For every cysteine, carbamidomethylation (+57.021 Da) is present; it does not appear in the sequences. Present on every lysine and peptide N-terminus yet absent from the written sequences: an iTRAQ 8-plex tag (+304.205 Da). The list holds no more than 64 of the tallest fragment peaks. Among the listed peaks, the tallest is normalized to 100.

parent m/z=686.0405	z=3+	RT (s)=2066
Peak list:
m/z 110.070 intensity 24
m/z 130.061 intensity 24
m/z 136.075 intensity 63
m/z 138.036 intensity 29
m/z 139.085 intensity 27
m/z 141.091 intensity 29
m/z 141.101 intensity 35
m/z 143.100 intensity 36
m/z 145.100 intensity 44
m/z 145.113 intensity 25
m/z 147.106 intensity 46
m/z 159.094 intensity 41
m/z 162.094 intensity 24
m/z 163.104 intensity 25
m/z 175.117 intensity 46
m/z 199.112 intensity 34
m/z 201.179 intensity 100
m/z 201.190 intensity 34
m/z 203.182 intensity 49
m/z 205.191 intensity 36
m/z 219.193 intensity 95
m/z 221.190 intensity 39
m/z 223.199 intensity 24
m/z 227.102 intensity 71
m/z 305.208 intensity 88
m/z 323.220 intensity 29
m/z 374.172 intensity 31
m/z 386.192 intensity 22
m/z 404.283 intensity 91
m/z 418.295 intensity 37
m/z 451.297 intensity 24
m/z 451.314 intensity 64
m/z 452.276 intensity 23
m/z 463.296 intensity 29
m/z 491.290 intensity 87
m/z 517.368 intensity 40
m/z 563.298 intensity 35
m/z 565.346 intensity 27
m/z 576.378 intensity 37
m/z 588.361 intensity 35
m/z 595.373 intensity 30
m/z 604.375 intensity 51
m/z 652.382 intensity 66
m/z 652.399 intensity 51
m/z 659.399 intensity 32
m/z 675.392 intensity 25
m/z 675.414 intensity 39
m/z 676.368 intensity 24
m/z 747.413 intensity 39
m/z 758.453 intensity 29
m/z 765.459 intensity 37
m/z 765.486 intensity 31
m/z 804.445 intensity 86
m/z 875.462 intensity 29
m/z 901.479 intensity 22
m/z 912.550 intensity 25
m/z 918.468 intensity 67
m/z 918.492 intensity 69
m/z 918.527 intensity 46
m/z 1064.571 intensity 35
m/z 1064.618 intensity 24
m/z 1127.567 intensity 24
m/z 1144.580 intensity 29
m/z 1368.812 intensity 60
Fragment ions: y1 +K (451.314), y3 +SN (652.399), y4 +L (765.486), y5 +F (912.550), b1 +W (491.290), b2 +L (604.375), b3 +A (675.414), b4 +E (804.445), b5 +N (918.492), b7 +PE (1144.580), b5-17 (901.479), b7-17 (1127.567), a1 (463.296), a2 (576.378), PEF internal (374.172), imm. W (159.094)
Hits: {"WLAENPEFLSNK": "secure"}
Modified residues: only the fixed ones; Chemical formula: C81[13C]14H146N22[15N]2O26; Theoretical neutral mass: 2055.1250 Da; Error: -12.3 ppm; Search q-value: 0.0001; Measured neutral mass: 2055.100 Da; Residues whose order the peaks leave open: P6-E7, S10-N11

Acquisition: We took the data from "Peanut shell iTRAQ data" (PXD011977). Sample origin: Arachis hypogaea. The sample: run type: fraction series; material: shell; extract: high-pH reversed-phase peptide fraction; itraq channels: mixed treatment conditions. Proteins were digested with trypsin. Spectrometer: TripleTOF 5600.